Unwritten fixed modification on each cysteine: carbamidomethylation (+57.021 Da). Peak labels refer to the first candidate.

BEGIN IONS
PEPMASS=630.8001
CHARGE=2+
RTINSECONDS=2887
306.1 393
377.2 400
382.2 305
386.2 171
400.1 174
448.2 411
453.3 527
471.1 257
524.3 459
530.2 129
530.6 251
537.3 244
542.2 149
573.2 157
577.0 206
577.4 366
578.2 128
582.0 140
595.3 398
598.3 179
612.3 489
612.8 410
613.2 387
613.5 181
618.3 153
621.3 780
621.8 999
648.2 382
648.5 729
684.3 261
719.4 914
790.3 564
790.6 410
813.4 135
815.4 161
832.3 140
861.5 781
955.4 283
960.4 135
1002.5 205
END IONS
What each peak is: 306.1 y2, 377.2 y3, 382.2 b4-H2O, 400.1 b4, 448.2 y4, 453.3 b5-H2O, 471.1 b5, 524.3 b6-H2O, 542.2 b6, 577.4 y5, 578.2 y5 M+1, 621.8 parent-H2O++, 648.5 y6, 684.3 b8, 719.4 y7, 790.3 y8, 813.4 b9, 861.5 y9, 955.4 b11
ID: EAAQAAAAEAAMR
How sure: confident
Modified residues: none
Calculated mass: 1259.5928 Da
Matched intensity: 59%
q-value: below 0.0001
From protein: Uncharacterized protein (AB1Y20_012491, A0AB34IKF9)
Organism: Prymnesium parvum
Order not fixed by the main ion series: E1-Q4, M12-R13

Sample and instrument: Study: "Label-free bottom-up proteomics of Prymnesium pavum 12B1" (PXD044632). The biological material was derived from Prymnesium parvum. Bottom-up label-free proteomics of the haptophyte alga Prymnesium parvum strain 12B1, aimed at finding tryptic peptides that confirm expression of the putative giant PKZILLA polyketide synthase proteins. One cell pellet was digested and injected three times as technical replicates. Sample details: strain: 12B1; material: lyophilized cell pellet; extract: tryptic peptides (urea/SDS lysate). Digested with trypsin. Instrument: Orbitrap Fusion (fragmentation by CID). MS2 resolution: low (0.5 m/z tolerance).